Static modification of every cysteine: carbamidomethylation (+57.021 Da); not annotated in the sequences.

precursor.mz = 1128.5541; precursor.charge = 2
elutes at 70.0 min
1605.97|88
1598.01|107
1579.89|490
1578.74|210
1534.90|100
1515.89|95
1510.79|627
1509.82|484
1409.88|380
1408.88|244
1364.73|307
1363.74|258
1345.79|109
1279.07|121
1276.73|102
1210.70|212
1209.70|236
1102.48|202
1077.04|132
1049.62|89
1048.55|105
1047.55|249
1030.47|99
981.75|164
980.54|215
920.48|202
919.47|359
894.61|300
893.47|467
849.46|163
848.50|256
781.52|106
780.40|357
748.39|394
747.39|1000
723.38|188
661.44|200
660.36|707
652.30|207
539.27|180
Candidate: [Gln->pyro-Glu]-QVQEAIAGISSAAQATSPTDEAK [99%]
Mods: cyclisation to pyroglutamate on the N-terminus | Molecular formula: C94H154N26O38 | Theoretical neutral mass: 2255.0917 Da | Mass error: +0.8 ppm | Cleavages seen: 11 of 22 | Residues the ladder does not order: Q1-A5, S11-A13, P18-K23
Peak identities: 660.36 y6, 747.39 y7, 848.50 y8, 919.47 y9, 1047.55 y10, 1276.73 y13, 1363.74 y14, 539.27 b5, 652.30 b6, 723.38 b7, 780.40 b8, 893.47 b9, 980.54 b10, 1209.70 b13, 1408.88 b15, 1509.82 b16, 1030.47 y10-NH3, 1578.74 b17-H2O, 661.44 y6 isotope, 748.39 y7 isotope, 781.52 b8 isotope, 849.46 y8 isotope, 894.61 b9 isotope, 920.48 y9 isotope, 1048.55 y10 isotope, 1210.70 b13 isotope

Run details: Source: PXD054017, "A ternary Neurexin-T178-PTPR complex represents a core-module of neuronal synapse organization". The study's record names Mus musculus and Rattus norvegicus. The sample: material: brain membrane fraction; treatment: affinity purification with anti-NRX1A; method: Orbitrap Elite, CID top10. Digest: trypsin. Fragmentation: CID. Fragments were measured at unit resolution, so match them within 0.5 m/z.